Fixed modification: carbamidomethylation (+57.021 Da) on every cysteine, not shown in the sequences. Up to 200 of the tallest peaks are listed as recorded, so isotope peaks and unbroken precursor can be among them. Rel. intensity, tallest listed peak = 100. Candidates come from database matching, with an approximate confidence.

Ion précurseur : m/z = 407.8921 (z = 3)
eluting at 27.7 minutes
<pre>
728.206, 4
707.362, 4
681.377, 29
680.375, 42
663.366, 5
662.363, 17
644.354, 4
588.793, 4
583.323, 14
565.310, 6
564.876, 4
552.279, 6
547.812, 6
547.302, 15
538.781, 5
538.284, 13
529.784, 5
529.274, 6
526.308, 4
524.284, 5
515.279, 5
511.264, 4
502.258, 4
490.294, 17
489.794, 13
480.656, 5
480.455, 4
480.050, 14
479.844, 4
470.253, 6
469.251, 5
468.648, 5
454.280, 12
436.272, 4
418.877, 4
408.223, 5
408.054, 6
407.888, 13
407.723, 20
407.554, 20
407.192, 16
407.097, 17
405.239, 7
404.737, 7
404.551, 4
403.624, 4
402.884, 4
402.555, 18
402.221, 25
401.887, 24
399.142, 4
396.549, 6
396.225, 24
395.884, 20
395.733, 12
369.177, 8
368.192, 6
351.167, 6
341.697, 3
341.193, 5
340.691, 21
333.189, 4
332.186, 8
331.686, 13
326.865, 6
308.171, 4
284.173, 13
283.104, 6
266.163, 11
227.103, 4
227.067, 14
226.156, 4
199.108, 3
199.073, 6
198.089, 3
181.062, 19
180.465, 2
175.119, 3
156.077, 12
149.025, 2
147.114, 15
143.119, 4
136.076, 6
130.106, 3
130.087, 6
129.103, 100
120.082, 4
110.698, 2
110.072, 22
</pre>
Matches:
1) QDGLKPEGIHK	99%
Mods: none
Theoretical neutral mass: 1220.6513 Da
Precursor error: +2.6 ppm
Protein's organism: Homo sapiens
Observed mass: 1220.654 Da
Order not fixed by the main ion series: G3-L4, G8-I9
Peak annotations: 147.114: y1+ | 284.173: y2+ | 454.280: y4+ | 583.323: y5+ | 680.375: y6+ | 340.691: y6++ | 404.737: y7++ | 489.794: y9++ | 326.865: y9+++ | 547.302: y10++ | 538.284: b10++ | 129.103: y1-H2O+ | 130.087: y1-NH3+ | 266.163: y2-H2O+ | 436.272: y4-H2O+ | 565.310: y5-H2O+ | 662.363: y6-H2O+ | 331.686: y6-H2O++ | 395.733: y7-H2O++ | 396.225: y7-NH3++ | 227.067: b2-NH3+ | 283.104: b3-H2O+ | 524.284: b5-H2O+ | 529.274: b10-H2O++ | 401.887: p-H2O+++ | 402.221: p-NH3+++ | 199.108: internal PE-CO | 226.156: internal KP | 227.103: internal PE | 308.171: internal GIH | 110.072: imm(H) | 130.106: y1-H2O+ M+1 | 332.186: y6-H2O++ M+1 | 341.193: y6++ M+1 | 341.697: y6++ M+2 | 402.555: p-NH3+++ M+1 | 405.239: y7++ M+1 | 538.781: b10++ M+1 | 663.366: y6-H2O+ M+1 | 681.377: y6+ M+1

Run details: The sample analysed here came from Homo sapiens. The experiment used HCD for fragmentation.